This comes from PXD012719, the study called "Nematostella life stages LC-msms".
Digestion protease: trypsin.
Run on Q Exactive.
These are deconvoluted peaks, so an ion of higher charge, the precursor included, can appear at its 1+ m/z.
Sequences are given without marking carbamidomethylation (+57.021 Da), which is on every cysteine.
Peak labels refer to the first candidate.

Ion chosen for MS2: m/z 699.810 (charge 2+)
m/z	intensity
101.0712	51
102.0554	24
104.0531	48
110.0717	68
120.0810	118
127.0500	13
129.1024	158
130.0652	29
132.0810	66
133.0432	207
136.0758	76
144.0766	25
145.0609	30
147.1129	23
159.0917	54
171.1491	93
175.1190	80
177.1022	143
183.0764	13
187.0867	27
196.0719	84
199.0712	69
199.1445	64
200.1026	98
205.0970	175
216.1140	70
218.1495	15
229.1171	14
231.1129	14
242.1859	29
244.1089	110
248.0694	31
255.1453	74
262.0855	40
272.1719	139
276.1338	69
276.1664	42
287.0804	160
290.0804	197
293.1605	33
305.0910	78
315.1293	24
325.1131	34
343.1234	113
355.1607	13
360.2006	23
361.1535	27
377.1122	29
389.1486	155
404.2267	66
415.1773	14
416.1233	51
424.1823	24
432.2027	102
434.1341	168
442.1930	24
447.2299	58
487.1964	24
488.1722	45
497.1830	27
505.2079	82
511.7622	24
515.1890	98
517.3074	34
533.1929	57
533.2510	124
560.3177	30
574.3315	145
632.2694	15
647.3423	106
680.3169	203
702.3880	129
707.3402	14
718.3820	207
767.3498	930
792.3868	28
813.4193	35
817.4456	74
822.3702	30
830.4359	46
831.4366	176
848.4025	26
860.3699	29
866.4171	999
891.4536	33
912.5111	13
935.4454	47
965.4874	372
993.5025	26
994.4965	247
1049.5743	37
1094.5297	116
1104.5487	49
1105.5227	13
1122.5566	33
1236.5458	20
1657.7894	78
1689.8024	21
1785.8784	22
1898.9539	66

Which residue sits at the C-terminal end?
Arginine, R.

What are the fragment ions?
  175.12 y1
  272.17 y2
  432.20 y3
  533.25 y4
  680.32 y5
  767.35 y6
  866.42 y7
  965.49 y8
  1094.53 y9
  145.06 b2
  305.09 b3
  434.13 b4
  632.27 b6
  255.15 y2-NH3
  415.18 y3-NH3
  848.40 y7-H2O
  1236.55 y10-H2O
  127.05 b2-H2O
  287.08 b3-H2O
  416.12 b4-H2O
  515.19 b5-H2O
  171.15 internal VV-CO
  199.14 internal VV
  229.12 internal EV
  248.07 internal SC
  262.09 internal TC
  290.08 internal CE
  377.11 internal SCE
  389.15 internal CEV
  102.06 immonium E
  120.08 immonium F
  133.04 immonium C(cam)

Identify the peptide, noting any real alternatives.
GSCEVVSFTCPR (confidence 99%)

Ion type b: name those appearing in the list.
b2, b3, b4 and b6.